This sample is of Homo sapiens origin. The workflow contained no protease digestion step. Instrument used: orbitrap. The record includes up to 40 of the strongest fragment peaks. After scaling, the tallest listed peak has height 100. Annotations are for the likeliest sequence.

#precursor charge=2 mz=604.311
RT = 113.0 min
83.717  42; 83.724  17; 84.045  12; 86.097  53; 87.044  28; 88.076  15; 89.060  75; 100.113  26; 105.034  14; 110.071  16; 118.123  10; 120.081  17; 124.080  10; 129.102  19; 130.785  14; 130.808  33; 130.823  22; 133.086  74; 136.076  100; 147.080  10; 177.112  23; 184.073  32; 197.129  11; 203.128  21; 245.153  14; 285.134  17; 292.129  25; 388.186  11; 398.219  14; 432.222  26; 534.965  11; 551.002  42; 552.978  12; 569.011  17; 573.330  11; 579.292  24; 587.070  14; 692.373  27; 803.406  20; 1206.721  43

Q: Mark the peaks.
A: 432.222 y3, 579.292 y4, 692.373 y5, 388.186 b3, 803.406 y6-NH3, 84.045 a1, 197.129 a2, 398.219 int. LFH, 86.097 immonium L/I, 110.071 immonium H, 120.081 immonium F, 136.076 immonium Y

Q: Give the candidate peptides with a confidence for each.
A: [Gln->pyro-Glu]-QLYQLFHYL (prob. 99%)

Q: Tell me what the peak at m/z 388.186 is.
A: m/z 388.186 is labelled b3, which refers to the first 3 residues (QLY), charge 1+.